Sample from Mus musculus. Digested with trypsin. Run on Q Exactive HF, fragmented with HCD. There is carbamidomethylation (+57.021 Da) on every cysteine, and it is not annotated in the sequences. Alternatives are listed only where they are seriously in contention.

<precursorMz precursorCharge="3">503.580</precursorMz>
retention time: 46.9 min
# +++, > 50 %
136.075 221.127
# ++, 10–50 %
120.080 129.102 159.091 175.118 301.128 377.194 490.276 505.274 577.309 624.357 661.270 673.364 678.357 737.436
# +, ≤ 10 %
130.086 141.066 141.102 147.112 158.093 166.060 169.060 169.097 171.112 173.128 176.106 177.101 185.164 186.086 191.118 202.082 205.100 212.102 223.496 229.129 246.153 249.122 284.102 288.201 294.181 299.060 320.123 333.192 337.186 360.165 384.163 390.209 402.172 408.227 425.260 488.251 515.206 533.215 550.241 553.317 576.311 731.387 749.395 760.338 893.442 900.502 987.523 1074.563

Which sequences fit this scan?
{"YHTMQVATSIMAR": "99%"}

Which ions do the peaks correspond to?
136.075 (imm. Y) | 158.093 (y1-NH3) | 175.118 (y1) | 229.129 (y2-NH3) | 246.153 (y2) | 301.128 (b2) | 360.165 (y3-NH3) | 377.194 (y3) | 384.163 (b3-H2O) | 402.172 (b3) | 490.276 (y4) | 515.206 (b4-H2O) | 533.215 (b4) | 577.309 (y5) | 661.270 (b5) | 678.357 (y6) | 731.387 (y7-H2O) | 749.395 (y7) | 760.338 (b6)
Likely also present: IGYPAPNFK/2 at m/z 503.77, with 147.112 (y1) | 171.112 (b2) | 294.181 (y2) | 505.274 (y4) | 576.311 (y5) | 673.364 (y6) | 893.442 (y8)